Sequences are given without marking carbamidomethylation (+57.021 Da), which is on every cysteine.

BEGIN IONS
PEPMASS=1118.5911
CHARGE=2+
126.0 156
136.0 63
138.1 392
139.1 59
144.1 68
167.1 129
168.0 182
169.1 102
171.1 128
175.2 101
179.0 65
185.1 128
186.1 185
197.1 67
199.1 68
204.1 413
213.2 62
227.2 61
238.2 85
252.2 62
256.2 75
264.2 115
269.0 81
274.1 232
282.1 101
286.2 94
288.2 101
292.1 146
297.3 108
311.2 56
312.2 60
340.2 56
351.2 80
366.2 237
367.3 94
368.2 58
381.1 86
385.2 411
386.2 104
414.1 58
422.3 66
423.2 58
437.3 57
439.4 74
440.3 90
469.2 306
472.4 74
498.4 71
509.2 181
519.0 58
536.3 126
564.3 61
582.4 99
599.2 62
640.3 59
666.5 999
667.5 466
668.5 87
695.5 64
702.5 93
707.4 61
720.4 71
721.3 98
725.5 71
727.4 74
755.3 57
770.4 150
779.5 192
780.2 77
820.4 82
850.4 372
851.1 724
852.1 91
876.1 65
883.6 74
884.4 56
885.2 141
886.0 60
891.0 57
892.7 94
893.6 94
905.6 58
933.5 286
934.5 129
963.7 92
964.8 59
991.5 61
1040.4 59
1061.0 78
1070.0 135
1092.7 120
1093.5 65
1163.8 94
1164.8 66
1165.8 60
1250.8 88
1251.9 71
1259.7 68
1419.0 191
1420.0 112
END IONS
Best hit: VAAQS(ph)PPSPASAEALLPALPLR
Posterior probability: 95%
Elemental formula: C97H163N26O32P | Precursor error: +0.5 ppm | Share of listed intensity explained: 34% | Bond coverage: 13 of 21 | Protein's organism: Homo sapiens | Neutral mass: 2235.168 Da | Order not shown by the fragments: V1-A2, A3-S5, P6-A10, P17-A18
Peak identities: 175.2 = y1+; 288.2 = y2+; 385.2 = y3+; 498.4 = y4+; 666.5 = y6+; 779.5 = y7+; 892.7 = y8+; 963.7 = y9+; 1092.7 = y10+; 1163.8 = y11+; 582.4 = y11++; 1250.8 = y12+; 850.4 = y17++; 171.1 = b2+; 885.2 = y18-H3PO4++; 439.4 = b5-H3PO4+; 536.3 = b6-H3PO4+; 720.4 = b8-H3PO4+; 509.2 = a5+; 386.2 = y3+ iso1; 667.5 = y6+ iso1; 964.8 = y9+ iso1; 1093.5 = y10+ iso1; 1164.8 = y11+ iso1; 1251.9 = y12+ iso1

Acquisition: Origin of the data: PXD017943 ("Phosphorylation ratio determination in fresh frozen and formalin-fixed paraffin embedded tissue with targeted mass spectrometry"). Taxonomy: Homo sapiens. The sample: material: fresh frozen brain tissue; clinical group: normal brain. Instrument of acquisition: Orbitrap Fusion Lumos. Fragment masses are of low resolution, good to about 0.5 m/z.